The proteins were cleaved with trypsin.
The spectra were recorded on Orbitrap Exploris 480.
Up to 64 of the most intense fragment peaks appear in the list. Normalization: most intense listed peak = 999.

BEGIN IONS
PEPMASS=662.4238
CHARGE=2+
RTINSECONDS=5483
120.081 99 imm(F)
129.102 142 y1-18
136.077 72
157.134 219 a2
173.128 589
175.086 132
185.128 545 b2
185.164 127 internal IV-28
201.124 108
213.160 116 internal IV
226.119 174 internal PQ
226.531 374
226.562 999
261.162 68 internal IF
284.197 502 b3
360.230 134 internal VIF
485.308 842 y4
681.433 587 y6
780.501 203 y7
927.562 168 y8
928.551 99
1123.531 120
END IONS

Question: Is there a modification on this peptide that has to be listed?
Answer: No.

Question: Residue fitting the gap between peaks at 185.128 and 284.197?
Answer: The step is 99.069; valine (V) has residue mass 99.068 and matches it.

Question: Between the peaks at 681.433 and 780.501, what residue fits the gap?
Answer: Gap 99.068: valine (V), residue mass 99.068.

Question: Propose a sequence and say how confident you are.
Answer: AIVIFVPVPQLK
Estimated probability: 0.99

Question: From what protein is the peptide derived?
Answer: 40S ribosomal protein S7 (DAEQUDRAFT_724141, A0A165S6U2, Daedalea quercina), residues 62 to 73; number of other genes with the same peptide: 1.

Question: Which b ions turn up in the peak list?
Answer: b2 and b3.